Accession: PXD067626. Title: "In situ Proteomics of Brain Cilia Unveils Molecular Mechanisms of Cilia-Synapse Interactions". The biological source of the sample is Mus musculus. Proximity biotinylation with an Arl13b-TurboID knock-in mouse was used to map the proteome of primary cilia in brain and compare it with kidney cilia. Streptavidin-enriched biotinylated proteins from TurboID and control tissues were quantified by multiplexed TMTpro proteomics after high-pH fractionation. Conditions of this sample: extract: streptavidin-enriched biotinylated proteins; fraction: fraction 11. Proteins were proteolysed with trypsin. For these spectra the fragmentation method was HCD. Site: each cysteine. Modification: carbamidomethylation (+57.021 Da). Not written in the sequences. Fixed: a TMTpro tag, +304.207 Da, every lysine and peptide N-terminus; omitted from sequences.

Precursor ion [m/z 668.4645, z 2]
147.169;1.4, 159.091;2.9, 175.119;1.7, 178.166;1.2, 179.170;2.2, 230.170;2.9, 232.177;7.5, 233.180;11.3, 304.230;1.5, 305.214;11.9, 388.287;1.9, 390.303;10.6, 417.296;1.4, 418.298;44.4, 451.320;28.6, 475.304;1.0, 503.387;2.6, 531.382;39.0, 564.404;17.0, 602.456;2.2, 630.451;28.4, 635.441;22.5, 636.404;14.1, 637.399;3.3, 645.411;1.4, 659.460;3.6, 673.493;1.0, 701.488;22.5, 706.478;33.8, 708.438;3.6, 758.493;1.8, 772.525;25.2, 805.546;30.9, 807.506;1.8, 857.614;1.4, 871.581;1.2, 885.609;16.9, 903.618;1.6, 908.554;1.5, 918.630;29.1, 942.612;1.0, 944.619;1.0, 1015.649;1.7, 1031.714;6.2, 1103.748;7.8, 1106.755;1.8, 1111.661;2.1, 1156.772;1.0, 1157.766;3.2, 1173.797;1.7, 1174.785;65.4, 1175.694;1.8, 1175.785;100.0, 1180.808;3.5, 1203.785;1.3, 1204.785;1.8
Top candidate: LIVAALK [99%]
Molecular formula: C51[13C]14H116N10[15N]4O14
Calculated monoisotopic mass: 1334.9147 Da
Explained intensity: 58%
Cleavage: one end was not made by the enzyme
Residues whose order the peaks leave open: none
Fragment annotation:
147.169;1.4 [?], 159.091;2.9 [?], 175.119;1.7 [?], 178.166;1.2 [?], 179.170;2.2 [?], 230.170;2.9 [?], 232.177;7.5 [?], 233.180;11.3 [?], 304.230;1.5 [?], 305.214;11.9 [whole tag], 388.287;1.9 [?], 390.303;10.6 [a1], 417.296;1.4 [?], 418.298;44.4 [b1], 451.320;28.6 [y1], 475.304;1.0 [?], 503.387;2.6 [a2], 531.382;39.0 [b2], 564.404;17.0 [y2], 602.456;2.2 [a3], 630.451;28.4 [b3], 635.441;22.5 [y3], 636.404;14.1 [?], 637.399;3.3 [?], 645.411;1.4 [?], 659.460;3.6 [p-H2O 2+], 673.493;1.0 [a4], 701.488;22.5 [b4], 706.478;33.8 [y4], 708.438;3.6 [?], 758.493;1.8 [?], 772.525;25.2 [b5], 805.546;30.9 [y5], 807.506;1.8 [?], 857.614;1.4 [a6], 871.581;1.2 [?], 885.609;16.9 [b6], 903.618;1.6 [?], 908.554;1.5 [?], 918.630;29.1 [y6], 942.612;1.0 [?], 944.619;1.0 [?], 1015.649;1.7 [?], 1031.714;6.2 [?], 1103.748;7.8 [?], 1106.755;1.8 [?], 1111.661;2.1 [?], 1156.772;1.0 [?], 1157.766;3.2 [?], 1173.797;1.7 [?], 1174.785;65.4 [?], 1175.694;1.8 [?], 1175.785;100.0 [?], 1180.808;3.5 [?], 1203.785;1.3 [?], 1204.785;1.8 [?]